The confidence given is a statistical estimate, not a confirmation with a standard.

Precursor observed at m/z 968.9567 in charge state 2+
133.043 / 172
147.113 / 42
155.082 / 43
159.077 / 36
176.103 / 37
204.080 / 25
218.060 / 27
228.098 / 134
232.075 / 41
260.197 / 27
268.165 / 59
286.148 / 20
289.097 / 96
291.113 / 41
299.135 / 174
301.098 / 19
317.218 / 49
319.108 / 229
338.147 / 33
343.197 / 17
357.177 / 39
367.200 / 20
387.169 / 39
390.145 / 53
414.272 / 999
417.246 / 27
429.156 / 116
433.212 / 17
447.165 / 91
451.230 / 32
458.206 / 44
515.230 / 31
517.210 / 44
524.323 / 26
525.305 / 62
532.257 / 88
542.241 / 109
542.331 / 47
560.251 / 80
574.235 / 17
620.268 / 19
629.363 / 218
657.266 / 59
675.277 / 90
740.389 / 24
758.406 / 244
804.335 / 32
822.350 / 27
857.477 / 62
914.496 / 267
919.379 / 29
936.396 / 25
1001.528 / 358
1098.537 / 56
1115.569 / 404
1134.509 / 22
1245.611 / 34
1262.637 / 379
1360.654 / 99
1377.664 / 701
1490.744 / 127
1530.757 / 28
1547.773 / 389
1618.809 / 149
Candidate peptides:
1) TGC[Carbamidomethyl]AGLDFNSGVESQPGIK [almost certain]
Chemical formula: C81H129N23O30S
Calculated mass: 1935.8996 Da
Error: -0.4 ppm
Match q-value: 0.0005
Precursor neutral mass: 1935.899 Da
Order not shown by the fragments: T1-G2
Fragment ions:
m/z 133.04: imm C(cam)
m/z 147.11: y1
m/z 155.08: int. PG
m/z 159.08: b2
m/z 204.08: int. C[Carbamidomethyl]A-28
m/z 218.06: int. GC[Carbamidomethyl]
m/z 232.08: int. C[Carbamidomethyl]A
m/z 260.20: y2
m/z 268.17: int. PGI
m/z 289.10: int. GC[Carbamidomethyl]A
m/z 291.11: a3
m/z 301.10: b3-18
m/z 317.22: y3
m/z 319.11: b3
m/z 357.18: int. AGLD
m/z 390.15: b4
m/z 414.27: y4
m/z 429.16: b5-18
m/z 433.21: int. GLDF
m/z 447.17: b5
m/z 525.31: y5-17
m/z 532.26: a6
m/z 542.24: b6-18
m/z 542.33: y5
m/z 560.25: b6
m/z 629.36: y6
m/z 657.27: b7-18
m/z 675.28: b7
m/z 740.39: y7-18
m/z 758.41: y7
m/z 804.34: b8-18
m/z 822.35: b8
m/z 857.48: y8
m/z 914.50: y9
m/z 936.40: b9
m/z 1001.53: y10
m/z 1098.54: y11-17
m/z 1115.57: y11
m/z 1245.61: y12-17
m/z 1262.64: y12
m/z 1377.66: y13
m/z 1490.74: y14
m/z 1530.76: y15-17
m/z 1547.77: y15
m/z 1618.81: y16

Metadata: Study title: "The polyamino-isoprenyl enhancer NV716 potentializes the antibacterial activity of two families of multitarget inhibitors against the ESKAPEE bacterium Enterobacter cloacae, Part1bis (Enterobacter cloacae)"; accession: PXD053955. The biological source of the sample is Enterobacter cloacae. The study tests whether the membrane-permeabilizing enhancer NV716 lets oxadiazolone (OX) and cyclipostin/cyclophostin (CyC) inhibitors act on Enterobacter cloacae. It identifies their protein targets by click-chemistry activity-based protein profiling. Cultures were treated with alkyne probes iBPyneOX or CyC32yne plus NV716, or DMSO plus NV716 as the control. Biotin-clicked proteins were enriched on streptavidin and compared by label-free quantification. Conditions of this sample: strain: ATCC 23355; material: cell lysate; extract: streptavidin enrichment of click-labelled proteins. The digesting enzyme was trypsin. The mass spectrometer was Q Exactive Plus. Note that fragments of known charge are reported as if singly charged.